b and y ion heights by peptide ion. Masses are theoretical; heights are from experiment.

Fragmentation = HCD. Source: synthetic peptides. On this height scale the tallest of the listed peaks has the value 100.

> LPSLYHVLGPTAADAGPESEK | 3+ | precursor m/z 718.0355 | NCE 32
(147.113,16) (y1)
(211.144,16) (b2)
(276.155,4) (y2)
(295.145,6) (y5^2)
(298.176,18) (b3)
(323.656,4) (y6^2)
(356.195,10) (b6^2)
(363.187,34) (y3)
(405.729,11) (b7^2)
(411.260,5) (b4)
(462.271,2) (b8^2)
(490.782,10) (b9^2)
(492.230,3) (y4)
(539.308,5) (b10^2)
(574.324,4) (b5)
(586.775,20) (y12^2)
(589.283,50) (y5)
(589.832,14) (b11^2)
(615.286,4) (y13^2)
(625.351,8) (b12^2)
(646.304,89) (y6)
(660.869,3) (b13^2)
(711.382,35) (b6)
(717.341,100) (y7)
(789.892,7) (y16^2)
(810.451,52) (b7)
(832.368,97) (y8)
(871.423,3) (y17^2)
(903.405,87) (y9)
(923.535,31) (b8)
(971.481,6) (y19^2)
(974.443,52) (y10)
(980.556,34) (b9)
(1020.008,9) (y20^2)
(1075.490,26) (y11)
(1172.543,16) (y12)
(1178.657,4) (b11)
(1229.564,27) (y13)
(1249.694,3) (b12)
(1342.649,16) (y14)
(1441.717,4) (y15)

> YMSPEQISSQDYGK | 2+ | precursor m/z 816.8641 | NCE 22
(147.113,1) (y1)
(204.134,6) (y2)
(295.111,24) (b2)
(367.198,9) (y3)
(382.143,26) (b3)
(482.225,5) (y4)
(608.238,2) (b5)
(610.283,3) (y5)
(626.296,68) (y11^2)
(669.812,100) (y12^2)
(697.315,9) (y6)
(735.332,3) (y13^2)
(736.297,2) (b6)
(784.347,30) (y7)
(849.381,10) (b7)
(897.431,12) (y8)
(936.413,2) (b8)
(1025.490,7) (y9)
(1154.532,4) (y10)
(1251.585,39) (y11)
(1338.617,35) (y12)
(1429.594,2) (b12)

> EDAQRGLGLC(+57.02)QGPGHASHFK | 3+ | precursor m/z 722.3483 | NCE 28
(147.113,38) (y1)
(245.077,4) (b2)
(294.181,60) (y2)
(363.688,15) (y6^2)
(414.204,5) (b8^2)
(431.240,6) (y3)
(440.725,79) (y8^2)
(469.236,53) (y9^2)
(518.272,25) (y4)
(533.265,14) (y10^2)
(550.761,5) (b10^2)
(589.309,31) (y5)
(600.274,13) (b5)
(613.280,43) (y11^2)
(614.791,7) (b11^2)
(643.301,22) (b12^2)
(669.822,15) (y12^2)
(698.333,35) (y13^2)
(726.368,21) (y6)
(770.379,28) (b7)
(783.386,23) (y15^2)
(783.390,23) (y7)
(788.868,32) (b15^2)
(824.386,21) (b16^2)
(827.401,24) (b8)
(861.436,5) (y16^2)
(867.902,27) (b17^2)
(880.442,80) (y8)
(936.432,78) (b18^2)
(937.464,100) (y9)
(940.485,65) (b9)
(960.984,13) (y18^2)
(1009.966,40) (b19^2)
(1065.522,17) (y10)
(1100.515,22) (b10)
(1225.553,14) (y11)
(1228.574,24) (b11)
(1285.595,24) (b12)